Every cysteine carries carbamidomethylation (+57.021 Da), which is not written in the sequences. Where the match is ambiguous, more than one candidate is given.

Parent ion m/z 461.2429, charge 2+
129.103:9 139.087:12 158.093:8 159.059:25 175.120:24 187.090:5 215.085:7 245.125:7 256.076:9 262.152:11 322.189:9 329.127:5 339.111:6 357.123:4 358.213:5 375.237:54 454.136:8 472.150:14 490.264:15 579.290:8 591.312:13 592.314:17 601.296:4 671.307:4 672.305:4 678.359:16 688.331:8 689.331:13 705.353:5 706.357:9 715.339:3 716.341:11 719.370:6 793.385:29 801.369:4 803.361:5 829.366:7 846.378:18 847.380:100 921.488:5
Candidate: KDVQEFR
ID confidence: 0.99
Lower-ranked matches: nothing close
Modifications: none
Elemental formula: C40H64N12O13
Error: -0.4 ppm
Matched intensity: 19%
Backbone bonds with an ion: 5 of 6
Protein match: Ribosomal L1 domain-containing protein 1 (Rsl1d1, Q8BVY0)
Position in protein: 414-420
Species: Mus musculus
Order not fixed by the main ion series: Q4-E5
Fragment ions:
129.103 9 ?
139.087 12 ?
158.093 8 y1-NH3
159.059 25 ?
175.120 24 y1
187.090 5 ?
215.085 7 ?
245.125 7 ?
256.076 9 ?
262.152 11 ?
322.189 9 y2
329.127 5 ?
339.111 6 ?
357.123 4 ?
358.213 5 ?
375.237 54 ?
454.136 8 ?
472.150 14 ?
490.264 15 ?
579.290 8 y4
591.312 13 ?
592.314 17 ?
601.296 4 ?
671.307 4 ?
672.305 4 ?
678.359 16 y5
688.331 8 ?
689.331 13 ?
705.353 5 ?
706.357 9 ?
715.339 3 ?
716.341 11 ?
719.370 6 ?
793.385 29 y6
801.369 4 ?
803.361 5 ?
829.366 7 ?
846.378 18 ?
847.380 100 ?
921.488 5 parent

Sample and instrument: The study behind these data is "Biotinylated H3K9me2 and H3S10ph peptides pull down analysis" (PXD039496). The biological material was derived from Mus musculus. Recorded for this sample: strain: EGFP-SSC cell line; material: spermatogonial stem cell lysate; treatment: H3K9me2 peptide bait; time: 48 h differentiation co-culture; extract: biotin-streptavidin peptide pull-down, on-bead digest. Digested with trypsin. The mass spectrometer was Orbitrap Fusion Lumos. Note that fragments of known charge are reported as if singly charged.